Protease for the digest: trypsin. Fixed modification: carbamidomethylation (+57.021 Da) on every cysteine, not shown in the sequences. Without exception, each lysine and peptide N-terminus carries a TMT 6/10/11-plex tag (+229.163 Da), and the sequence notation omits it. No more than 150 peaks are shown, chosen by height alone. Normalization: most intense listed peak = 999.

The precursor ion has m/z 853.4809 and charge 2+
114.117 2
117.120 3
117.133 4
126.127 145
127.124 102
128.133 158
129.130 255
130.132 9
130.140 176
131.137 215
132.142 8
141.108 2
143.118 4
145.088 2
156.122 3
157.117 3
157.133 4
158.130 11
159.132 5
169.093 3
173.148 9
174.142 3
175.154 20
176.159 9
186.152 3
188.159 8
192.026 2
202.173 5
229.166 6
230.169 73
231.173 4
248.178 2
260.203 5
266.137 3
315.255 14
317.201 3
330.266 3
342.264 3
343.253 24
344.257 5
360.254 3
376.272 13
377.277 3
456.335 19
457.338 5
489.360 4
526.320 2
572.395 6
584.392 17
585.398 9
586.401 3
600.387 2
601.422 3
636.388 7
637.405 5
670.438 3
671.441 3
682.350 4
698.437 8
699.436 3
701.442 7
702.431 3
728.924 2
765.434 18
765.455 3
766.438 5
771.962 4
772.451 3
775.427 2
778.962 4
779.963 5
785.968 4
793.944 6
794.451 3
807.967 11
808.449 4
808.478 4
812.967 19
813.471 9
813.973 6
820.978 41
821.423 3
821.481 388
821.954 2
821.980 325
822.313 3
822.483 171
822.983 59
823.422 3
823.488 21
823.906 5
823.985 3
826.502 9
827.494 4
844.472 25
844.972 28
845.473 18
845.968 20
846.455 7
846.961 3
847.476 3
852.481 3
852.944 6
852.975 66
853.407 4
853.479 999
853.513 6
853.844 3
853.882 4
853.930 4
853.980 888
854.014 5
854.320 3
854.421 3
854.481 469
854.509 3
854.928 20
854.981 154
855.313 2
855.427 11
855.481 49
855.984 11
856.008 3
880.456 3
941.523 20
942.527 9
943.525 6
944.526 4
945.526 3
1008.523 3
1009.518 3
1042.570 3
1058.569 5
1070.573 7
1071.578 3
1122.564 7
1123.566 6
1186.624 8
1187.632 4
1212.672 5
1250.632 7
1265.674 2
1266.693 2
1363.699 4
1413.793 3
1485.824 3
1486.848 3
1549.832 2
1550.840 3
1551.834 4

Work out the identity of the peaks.
y1 +K 376.272; y2 +I 489.360; y3 +M[Oxidation] 636.388; y4 +E 765.434; y5 +D 880.456; y6 +Q 1008.523; y7 +N 1122.564; y8 +Q 1250.632; y9 +I 1363.699; y9^2+ 682.350; b1 +L 343.253; b2 +I 456.335; b3 +Q 584.392; b4 +N 698.437; b5 +Q 826.502; b6 +D 941.523; b7 +E 1070.573; y3-CH4SO 572.395; y6-CH4SO 944.526; y7-CH4SO 1058.569; y8-CH4SO 1186.624; a1 315.255; a4 670.438; a7 1042.570; parent-CH4SO^2+ 821.481; parent-H2O^2+ 844.472; parent^2+ 853.479; whole tag 230.169; reporter ion 126.127; reporter ion 127.124; reporter ion 128.133; reporter ion 129.130; reporter ion 130.132; reporter ion 130.140; reporter ion 131.137; reporter ion isotope 132.142; whole tag isotope 231.173; b1 isotope 344.257; y1 isotope 377.277; b2 isotope 457.338; b3 isotope 585.398; b3 2nd isotope 586.401; b4 isotope 699.436; y4 isotope 766.438; parent-CH4SO^2+ isotope 821.980; parent-CH4SO^2+ 2nd isotope 822.483; parent-CH4SO^2+ 3rd isotope 822.983; parent-H2O^2+ isotope 844.972; parent-H2O^2+ 2nd isotope 845.473; parent-H2O^2+ 3rd isotope 845.968; b6 isotope 942.527; b6 2nd isotope 943.525; y6-CH4SO isotope 945.526; y6 isotope 1009.518; b7 isotope 1071.578; y7 isotope 1123.566; y8-CH4SO isotope 1187.632

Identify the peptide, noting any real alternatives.
1. LIQNQDEM[Oxidation]IK | 99%

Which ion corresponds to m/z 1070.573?
The ion observed at m/z 1070.573 is b7. It represents the first 7 residues (LIQNQDE), charge 1+.